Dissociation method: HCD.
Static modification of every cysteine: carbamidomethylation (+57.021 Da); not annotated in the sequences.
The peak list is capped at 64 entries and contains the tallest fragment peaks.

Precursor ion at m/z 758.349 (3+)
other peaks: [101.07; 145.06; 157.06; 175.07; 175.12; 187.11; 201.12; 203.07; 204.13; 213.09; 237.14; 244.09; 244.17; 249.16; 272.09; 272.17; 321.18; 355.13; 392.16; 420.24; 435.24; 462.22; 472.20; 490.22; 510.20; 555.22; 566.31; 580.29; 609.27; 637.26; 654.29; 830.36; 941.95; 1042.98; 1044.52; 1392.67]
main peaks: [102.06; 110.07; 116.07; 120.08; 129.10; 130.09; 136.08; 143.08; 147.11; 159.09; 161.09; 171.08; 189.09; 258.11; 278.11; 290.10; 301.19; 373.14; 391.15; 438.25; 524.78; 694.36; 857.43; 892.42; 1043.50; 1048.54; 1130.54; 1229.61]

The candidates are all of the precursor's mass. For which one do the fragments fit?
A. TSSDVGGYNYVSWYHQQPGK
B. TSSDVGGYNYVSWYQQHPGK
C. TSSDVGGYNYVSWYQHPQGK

B

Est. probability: 0.99
Identified fragments: 147.11 y1 | 204.13 y2 | 301.19 y3 | 438.25 y4 | 566.31 y5 | 694.36 y6 | 857.43 y7 | 1043.50 y8 | 1130.54 y9 | 1229.61 y10 | 1392.67 y11 | 892.42 y15++ | 941.95 y16++ | 1042.98 y18++ | 189.09 b2 | 391.15 b4 | 490.22 b5 | 129.10 y1-H2O | 130.09 y1-NH3 | 187.11 y2-NH3 | 420.24 y4-H2O | 171.08 b2-H2O | 258.11 b3-H2O | 373.14 b4-H2O | 472.20 b5-H2O | 161.09 a2 | 462.22 a5 | 157.06 internal-SS-H2O | 175.07 internal-SS | 203.07 internal-SD | 272.09 internal-SSD-H2O | 278.11 internal-YN | 290.10 internal-SSD | 392.16 internal-GGYN | 101.07 Q immonium | 110.07 H immonium | 136.08 Y immonium | 159.09 W immonium